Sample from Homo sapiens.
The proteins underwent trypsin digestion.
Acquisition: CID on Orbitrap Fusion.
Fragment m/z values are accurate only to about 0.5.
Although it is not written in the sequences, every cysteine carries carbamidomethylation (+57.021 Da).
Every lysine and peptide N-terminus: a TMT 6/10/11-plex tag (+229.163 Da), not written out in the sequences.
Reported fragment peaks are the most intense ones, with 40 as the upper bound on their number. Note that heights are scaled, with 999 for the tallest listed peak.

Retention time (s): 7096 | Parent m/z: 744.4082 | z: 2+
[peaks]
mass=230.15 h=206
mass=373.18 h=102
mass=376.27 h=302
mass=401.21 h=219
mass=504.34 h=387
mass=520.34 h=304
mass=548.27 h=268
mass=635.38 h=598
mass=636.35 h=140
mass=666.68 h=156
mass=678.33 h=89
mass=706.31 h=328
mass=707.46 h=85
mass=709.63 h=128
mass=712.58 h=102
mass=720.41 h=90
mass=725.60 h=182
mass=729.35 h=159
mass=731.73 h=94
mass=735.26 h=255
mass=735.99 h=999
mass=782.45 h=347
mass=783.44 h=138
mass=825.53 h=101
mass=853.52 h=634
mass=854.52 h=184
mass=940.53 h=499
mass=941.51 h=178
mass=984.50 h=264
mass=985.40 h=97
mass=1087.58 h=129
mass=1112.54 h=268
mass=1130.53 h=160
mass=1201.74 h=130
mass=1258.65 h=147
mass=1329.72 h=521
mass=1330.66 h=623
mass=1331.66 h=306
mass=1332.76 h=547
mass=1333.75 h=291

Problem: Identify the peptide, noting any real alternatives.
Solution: GNFSAFMQK
Posterior probability: 99%

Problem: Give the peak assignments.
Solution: 373.18 -> a2, 376.27 -> y1, 401.21 -> b2, 504.34 -> y2, 520.34 -> a3, 548.27 -> b3, 635.38 -> y3 or b4, 706.31 -> b5, 707.46 -> b5 M+1, 735.26 -> precursor-H2O++, 782.45 -> y4, 783.44 -> y4 M+1, 853.52 -> y5, 854.52 -> y5 M+1, 940.53 -> y6, 941.51 -> y6 M+1, 984.50 -> b7, 985.40 -> b7 M+1, 1087.58 -> y7, 1112.54 -> b8, 1201.74 -> y8

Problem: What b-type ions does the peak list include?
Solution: b2, b3, b5, b7 and b8.